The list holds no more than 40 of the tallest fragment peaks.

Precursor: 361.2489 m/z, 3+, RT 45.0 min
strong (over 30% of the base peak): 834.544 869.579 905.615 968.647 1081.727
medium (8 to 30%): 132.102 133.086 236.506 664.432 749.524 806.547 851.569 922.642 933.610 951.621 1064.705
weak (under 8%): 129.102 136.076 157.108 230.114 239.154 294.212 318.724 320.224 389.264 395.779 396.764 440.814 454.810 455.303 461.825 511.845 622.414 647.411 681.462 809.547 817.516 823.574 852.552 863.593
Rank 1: RRLVRIGVL
Chance of being right: 99%
Also possible: none close
PTMs: none
Chemical formula: C48H92N18O10
Mass error: +0.5 ppm
Matched intensity: 37%
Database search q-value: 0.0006
Protein: Small ribosomal subunit protein uS4 (RPS9, P46781)
Neutral mass: 1080.725 Da
Residues whose order the peaks leave open: L3-R5, I6-G7
Marked peaks: 132.102 -> y1 | 157.108 -> b2 2+ | 389.264 -> b6-NH3 2+ | 454.810 -> y8-NH3 2+ | 664.432 -> b5-NH3 | 681.462 -> b5 | 823.574 -> a7 | 834.544 -> b7-NH3 | 851.569 -> b7 | 933.610 -> b8-NH3 | 1081.727 -> precursor

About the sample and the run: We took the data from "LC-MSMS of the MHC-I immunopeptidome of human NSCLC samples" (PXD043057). Sample: Homo sapiens. Conditions of this sample: material: lung tumor tissue; clinical group: non-small cell lung carcinoma; extract: MHC class I immunoprecipitation (W6/32), eluted peptides. The peptides were measured without protease digestion. Acquisition was done on orbitrap.